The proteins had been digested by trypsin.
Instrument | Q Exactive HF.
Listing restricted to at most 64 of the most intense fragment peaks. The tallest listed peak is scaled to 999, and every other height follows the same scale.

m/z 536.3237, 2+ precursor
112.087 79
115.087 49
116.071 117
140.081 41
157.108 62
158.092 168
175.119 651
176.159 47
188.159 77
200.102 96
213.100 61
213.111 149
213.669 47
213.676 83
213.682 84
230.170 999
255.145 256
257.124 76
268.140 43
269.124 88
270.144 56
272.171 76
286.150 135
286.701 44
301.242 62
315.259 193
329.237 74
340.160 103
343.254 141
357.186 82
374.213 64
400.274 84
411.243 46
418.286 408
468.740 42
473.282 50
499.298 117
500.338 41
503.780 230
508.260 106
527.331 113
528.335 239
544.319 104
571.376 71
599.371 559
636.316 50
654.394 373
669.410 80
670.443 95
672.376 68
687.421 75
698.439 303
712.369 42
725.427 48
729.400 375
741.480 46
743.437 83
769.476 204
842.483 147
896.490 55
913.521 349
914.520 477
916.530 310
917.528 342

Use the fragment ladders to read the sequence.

Given a precursor m/z of 536.3237 and a charge of 2+, the neutral mass equals 1070.633 Da.

y ladder, read from the C-terminal end, beginning with water plus a proton (19.018):
y1 175.119: +156.101 = R
y3 374.213: +199.094 = tentatively A + Q, order unknown
y4 473.282: +99.069 = V
y5 544.319: +71.037 = A
y6 672.376: +128.057 = Q
y7 729.400: +57.024 = G
Taking the last y ion from MH+ leaves 342.24 = L/I with the terminal +229.16

b series (read from the N-terminus; start 1.007, a proton):
b1 343.254: +342.247 = L/I with the terminal +229.16
b2 400.274: +57.020 = G
b3 528.335: +128.061 = Q
b4 599.371: +71.036 = A
b5 698.439: +99.068 = V
b6 769.476: +71.037 = A
The gap from the last b ion to the whole peptide (MH+, less water) is 284.15, which corresponds to tentatively Q + R, order unknown

b 769.476 plus y 175.119 differs from the neutral mass plus two protons by 128.05 = Q

Answer: the peptide is [TMT6plex]-IGQAVAQR, with calculated mass 1070.640 Da. Telling L from I takes more than these masses.

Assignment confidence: secure
Peak annotations:
- 175.119: y(1) +R
- 374.213: y(3) +AQ
- 473.282: y(4) +V
- 544.319: y(5) +A
- 672.376: y(6) +Q
- 729.400: y(7) +G
- 343.254: b(1) +[TMT6plex]-I
- 400.274: b(2) +G
- 528.335: b(3) +Q
- 599.371: b(4) +A
- 698.439: b(5) +V
- 769.476: b(6) +A
- 157.108: y(1)-H2O
- 158.092: y(1)-NH3
- 286.150: y(2)-NH3
- 357.186: y(3)-NH3
- 712.369: y(7)-NH3
- 315.259: a(1)
- 500.338: a(3)
- 571.376: a(4)
- 670.443: a(5)
- 741.480: a(6)
- 257.124: int GQA
- 112.087: imm(R-NH3)
- 230.170: tag ion